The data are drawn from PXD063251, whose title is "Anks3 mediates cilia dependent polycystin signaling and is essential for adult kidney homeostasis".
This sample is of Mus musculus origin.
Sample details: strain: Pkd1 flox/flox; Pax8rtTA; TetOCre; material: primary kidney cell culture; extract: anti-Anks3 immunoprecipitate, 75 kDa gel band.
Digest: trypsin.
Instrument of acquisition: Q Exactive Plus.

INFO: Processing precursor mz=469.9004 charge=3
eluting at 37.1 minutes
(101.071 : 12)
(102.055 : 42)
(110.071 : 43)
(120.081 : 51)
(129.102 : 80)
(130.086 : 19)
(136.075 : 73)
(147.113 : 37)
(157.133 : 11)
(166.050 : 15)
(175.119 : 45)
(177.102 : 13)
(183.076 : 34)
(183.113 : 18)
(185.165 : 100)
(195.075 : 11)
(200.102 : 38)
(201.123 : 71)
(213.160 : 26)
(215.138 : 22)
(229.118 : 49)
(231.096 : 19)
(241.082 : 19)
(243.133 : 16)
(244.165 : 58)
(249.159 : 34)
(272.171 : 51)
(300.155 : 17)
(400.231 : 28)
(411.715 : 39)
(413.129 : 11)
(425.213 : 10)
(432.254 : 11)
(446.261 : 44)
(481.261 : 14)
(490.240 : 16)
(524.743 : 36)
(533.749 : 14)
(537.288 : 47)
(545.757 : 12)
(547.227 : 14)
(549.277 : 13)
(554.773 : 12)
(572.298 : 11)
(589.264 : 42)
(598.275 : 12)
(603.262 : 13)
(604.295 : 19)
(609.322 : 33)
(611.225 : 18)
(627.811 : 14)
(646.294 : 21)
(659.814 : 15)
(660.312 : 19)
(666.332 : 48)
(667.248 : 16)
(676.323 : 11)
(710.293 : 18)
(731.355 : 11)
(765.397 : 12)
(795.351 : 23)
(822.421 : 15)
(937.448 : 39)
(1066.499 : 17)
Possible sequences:
#1 VLEEN[Deamidated]GVEHQPR (confident, 99%)
Error: +0.3 ppm | Bonds covered: 10 of 11 | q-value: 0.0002 | From protein: Oxysterol-binding protein-related protein 3 (Osbpl3, Q9DBS9) | Residues: 810-821 | Species: Mus musculus
Peak labels: 101.071 = immonium Q, 102.055 = immonium E, 110.071 = immonium H, 175.119 = y1, 185.165 = a2, 213.160 = b2, 272.171 = y2, 400.231 = y3, 411.715 = y7²⁺, 524.743 = y9-H2O²⁺, 533.749 = y9²⁺, 537.288 = y4, 589.264 = y10-H2O²⁺, 598.275 = y10²⁺, 646.294 = y11-NH3²⁺, 666.332 = y5, 765.397 = y6, 822.421 = y7, 937.448 = y8, 1066.499 = y9